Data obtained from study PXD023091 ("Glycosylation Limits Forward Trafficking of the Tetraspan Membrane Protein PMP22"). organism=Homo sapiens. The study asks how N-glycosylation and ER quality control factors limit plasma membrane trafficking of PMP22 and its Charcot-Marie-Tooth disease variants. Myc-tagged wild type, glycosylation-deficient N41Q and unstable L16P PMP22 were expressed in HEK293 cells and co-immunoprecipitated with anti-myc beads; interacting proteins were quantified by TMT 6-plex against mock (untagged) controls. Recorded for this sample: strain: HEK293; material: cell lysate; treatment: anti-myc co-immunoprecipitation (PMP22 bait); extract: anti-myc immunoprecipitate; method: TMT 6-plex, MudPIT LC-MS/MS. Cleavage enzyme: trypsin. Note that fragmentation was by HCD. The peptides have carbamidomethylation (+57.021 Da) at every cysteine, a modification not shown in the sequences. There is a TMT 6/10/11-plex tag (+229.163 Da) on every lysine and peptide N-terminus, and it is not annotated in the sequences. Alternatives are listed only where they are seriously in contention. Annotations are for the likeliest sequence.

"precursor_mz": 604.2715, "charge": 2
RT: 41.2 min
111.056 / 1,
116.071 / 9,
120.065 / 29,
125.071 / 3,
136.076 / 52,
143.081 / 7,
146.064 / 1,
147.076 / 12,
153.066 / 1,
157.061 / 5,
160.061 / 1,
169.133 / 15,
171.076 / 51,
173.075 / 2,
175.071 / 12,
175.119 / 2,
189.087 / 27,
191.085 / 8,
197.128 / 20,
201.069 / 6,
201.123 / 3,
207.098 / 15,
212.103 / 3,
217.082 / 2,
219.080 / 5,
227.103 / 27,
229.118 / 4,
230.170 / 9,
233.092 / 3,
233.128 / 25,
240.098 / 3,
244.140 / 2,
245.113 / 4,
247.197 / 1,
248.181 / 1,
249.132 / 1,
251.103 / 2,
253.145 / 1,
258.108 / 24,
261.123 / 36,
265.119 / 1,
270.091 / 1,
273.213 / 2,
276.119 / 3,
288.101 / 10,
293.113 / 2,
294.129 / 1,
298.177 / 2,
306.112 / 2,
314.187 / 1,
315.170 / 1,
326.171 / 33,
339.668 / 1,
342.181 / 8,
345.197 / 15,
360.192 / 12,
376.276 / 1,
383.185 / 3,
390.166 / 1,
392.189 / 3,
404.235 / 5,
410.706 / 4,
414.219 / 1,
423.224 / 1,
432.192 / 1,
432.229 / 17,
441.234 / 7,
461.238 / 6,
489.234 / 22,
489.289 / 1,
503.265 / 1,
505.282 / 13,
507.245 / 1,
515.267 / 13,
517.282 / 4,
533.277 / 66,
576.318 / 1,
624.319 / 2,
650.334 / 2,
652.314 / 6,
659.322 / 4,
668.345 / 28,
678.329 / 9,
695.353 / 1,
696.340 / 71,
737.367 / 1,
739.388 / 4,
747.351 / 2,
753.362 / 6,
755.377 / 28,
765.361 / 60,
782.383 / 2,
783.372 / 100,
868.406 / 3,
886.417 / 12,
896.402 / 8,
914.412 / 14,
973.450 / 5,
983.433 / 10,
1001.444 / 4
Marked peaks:
m/z 783.372: b5
m/z 696.340: b4
m/z 533.277: b3
m/z 765.361: b5-H2O
m/z 136.076: imm Y
m/z 120.065: y1
m/z 755.377: a5
m/z 668.345: a4
m/z 189.087: y2-H2O
m/z 432.229: b2
m/z 207.098: y2
m/z 345.197: b1
m/z 914.412: b6
m/z 515.267: b3-H2O
m/z 505.282: a3
m/z 175.071: int. SS
m/z 147.076: int. SS-CO
m/z 886.417: a6
m/z 983.433: b7-H2O
m/z 288.101: int. SMS-H2O
m/z 230.170: cleaved tag
m/z 678.329: b4-H2O
m/z 191.085: int. SM-CO
m/z 896.402: b6-H2O
m/z 201.069: int. SM-H2O
m/z 973.450: a7
m/z 219.080: int. SM
m/z 157.061: int. SS-H2O
m/z 404.235: a2
m/z 1001.444: b7
m/z 276.119: y3-H2O
m/z 233.092: int. YS-H2O
m/z 306.112: int. SMS
m/z 251.103: int. YS
m/z 265.119: int. TY
m/z 294.129: y3
m/z 414.219: b2-H2O
Assignment: DSTYSMSST - 99%
Modifications: only the fixed ones; Molecular formula: C46[13C]4H79N10[15N]O21S; Mass error: +0.6 ppm; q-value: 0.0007; Measured neutral mass: 1206.528 Da; Specificity: one end was not made by the enzyme; Stretches of unproven order: none